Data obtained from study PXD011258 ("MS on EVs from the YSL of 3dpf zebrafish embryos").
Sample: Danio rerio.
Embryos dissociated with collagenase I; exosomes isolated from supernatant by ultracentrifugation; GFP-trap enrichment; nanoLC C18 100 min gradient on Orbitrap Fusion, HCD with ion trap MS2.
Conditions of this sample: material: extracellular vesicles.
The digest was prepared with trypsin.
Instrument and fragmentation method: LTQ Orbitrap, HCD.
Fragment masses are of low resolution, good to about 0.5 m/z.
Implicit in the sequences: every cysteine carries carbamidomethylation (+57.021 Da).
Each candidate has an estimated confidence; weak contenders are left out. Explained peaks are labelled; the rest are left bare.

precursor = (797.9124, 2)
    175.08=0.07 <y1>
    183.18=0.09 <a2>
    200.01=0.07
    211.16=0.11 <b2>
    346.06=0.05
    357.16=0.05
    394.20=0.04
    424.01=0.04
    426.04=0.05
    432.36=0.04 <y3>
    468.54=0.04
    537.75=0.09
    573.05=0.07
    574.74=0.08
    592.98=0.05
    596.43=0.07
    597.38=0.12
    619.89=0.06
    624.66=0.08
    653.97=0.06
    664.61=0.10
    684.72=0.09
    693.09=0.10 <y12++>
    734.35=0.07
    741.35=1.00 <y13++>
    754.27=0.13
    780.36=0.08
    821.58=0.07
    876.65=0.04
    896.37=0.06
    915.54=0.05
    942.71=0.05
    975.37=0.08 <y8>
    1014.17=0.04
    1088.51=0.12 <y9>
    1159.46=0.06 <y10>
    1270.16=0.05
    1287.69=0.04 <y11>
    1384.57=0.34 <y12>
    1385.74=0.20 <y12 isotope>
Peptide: IPPQAITDNNVQER [confident]
Molecular formula: C67H111N21O24 | Precursor mass error: -0.5 ppm | Explained intensity: 55% | Cleavages seen: 8 of 13 | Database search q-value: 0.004 | From protein: Alpha-mannosidase (man2a1, A0A0R4IVS5) | Residues: 384-397 | Organism: Danio rerio